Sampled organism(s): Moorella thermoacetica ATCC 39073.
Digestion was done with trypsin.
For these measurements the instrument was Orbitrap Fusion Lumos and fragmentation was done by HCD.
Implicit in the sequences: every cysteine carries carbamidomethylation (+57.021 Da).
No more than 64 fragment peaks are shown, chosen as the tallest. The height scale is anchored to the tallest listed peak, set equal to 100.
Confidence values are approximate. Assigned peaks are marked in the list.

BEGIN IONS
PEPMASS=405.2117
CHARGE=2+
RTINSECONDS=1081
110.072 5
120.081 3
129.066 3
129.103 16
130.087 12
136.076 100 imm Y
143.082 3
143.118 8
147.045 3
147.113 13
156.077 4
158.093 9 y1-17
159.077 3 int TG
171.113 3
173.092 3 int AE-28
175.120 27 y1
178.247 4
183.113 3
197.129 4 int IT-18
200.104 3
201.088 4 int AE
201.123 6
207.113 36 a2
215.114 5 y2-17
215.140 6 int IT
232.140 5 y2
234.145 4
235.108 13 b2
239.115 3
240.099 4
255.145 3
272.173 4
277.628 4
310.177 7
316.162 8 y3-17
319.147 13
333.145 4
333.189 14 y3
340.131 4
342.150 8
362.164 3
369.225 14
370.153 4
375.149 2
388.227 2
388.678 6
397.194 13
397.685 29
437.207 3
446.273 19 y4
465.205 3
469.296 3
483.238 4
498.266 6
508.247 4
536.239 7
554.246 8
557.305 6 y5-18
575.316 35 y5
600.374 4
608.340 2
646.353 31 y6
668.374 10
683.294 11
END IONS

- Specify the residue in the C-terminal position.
  R = arginine.

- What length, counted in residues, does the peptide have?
  It contains 7 residues.

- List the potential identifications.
  1. YAEITGR (99%)